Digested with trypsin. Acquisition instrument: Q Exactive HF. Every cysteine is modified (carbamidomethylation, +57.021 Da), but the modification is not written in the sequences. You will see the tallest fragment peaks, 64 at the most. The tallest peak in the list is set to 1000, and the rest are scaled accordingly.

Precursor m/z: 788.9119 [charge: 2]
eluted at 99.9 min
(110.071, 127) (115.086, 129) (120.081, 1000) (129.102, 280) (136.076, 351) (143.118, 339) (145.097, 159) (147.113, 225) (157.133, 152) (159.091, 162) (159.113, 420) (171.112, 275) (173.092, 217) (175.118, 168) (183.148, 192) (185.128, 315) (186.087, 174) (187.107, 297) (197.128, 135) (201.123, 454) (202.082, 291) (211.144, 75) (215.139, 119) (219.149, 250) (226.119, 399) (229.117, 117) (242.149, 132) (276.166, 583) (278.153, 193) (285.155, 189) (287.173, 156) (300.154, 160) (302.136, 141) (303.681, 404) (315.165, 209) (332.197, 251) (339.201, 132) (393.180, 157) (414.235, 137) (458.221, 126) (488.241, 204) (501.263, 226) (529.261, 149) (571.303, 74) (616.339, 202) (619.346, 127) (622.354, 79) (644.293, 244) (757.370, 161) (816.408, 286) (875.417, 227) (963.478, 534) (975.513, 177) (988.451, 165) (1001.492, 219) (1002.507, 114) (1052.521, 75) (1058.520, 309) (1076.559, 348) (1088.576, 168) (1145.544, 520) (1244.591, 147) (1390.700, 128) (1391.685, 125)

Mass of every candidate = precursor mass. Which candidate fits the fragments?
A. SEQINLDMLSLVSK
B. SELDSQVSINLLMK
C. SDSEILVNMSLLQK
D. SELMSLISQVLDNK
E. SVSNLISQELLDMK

E: SVSNLISQELLDMK. Per candidate, the matched b and y ions number 2 for A, 2 for B, 1 for C, 2 for D and 9 for E.

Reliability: 90%
Ions assigned: y1 at 147.11 | y2 at 278.15 | y3 at 393.18 | y5 at 619.35 | y8 at 963.48 | y9 at 1076.56 | y12 at 1390.70 | b2 at 187.11 | b5 at 501.26 | y1-H2O at 129.10 | a2 at 159.11